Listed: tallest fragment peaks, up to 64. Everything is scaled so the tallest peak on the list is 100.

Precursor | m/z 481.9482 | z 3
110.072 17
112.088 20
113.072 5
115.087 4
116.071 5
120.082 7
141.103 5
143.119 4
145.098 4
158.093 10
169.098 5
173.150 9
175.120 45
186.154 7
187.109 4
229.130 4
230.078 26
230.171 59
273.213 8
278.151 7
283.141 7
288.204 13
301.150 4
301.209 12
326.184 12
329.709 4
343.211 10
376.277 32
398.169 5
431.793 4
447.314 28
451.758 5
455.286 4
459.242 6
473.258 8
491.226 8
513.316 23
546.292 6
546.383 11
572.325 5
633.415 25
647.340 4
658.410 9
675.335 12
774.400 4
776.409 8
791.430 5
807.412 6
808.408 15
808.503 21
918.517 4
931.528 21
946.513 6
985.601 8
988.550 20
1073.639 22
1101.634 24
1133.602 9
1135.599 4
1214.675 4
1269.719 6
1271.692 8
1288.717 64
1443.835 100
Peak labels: 175.120 is y1; 343.211 is y3; 513.316 is y5; 985.601 is y7; 459.242 is b2; 931.528 is b4; 988.550 is b5; 1101.634 is b6; 1269.719 is b8; 158.093 is y1-17; 229.130 is y2-17; 326.184 is y3-17; 1073.639 is a6; 1443.835 is precursor; 112.088 is imm(R-17); 230.171 is intact tag
Best candidate: [+229.1629]-NDK[+229.1629]DGIPAR (98%)
Modifications: a TMT 6/10/11-plex tag on the N-terminus and a TMT 6/10/11-plex tag on K3; Chemical formula: C56[13C]8H108N16[15N]2O19; Explained intensity: 45%; Bonds covered: 5 of 8; Protein's organism: Cupriavidus necator; Neutral mass: 1442.823 Da; Order not shown by the fragments: N1-D2, K3-D4, P7-A8

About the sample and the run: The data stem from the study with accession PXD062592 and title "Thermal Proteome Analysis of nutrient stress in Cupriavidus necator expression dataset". The sample was sourced from Cupriavidus necator H16. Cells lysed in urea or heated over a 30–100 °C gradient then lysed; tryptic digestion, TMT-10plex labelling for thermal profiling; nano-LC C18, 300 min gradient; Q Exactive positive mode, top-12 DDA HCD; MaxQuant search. Recorded for this sample: strain: H16; material: cells. Protease used: trypsin. MS/MS acquired on Q Exactive. Note that fragments of known charge are reported as if singly charged.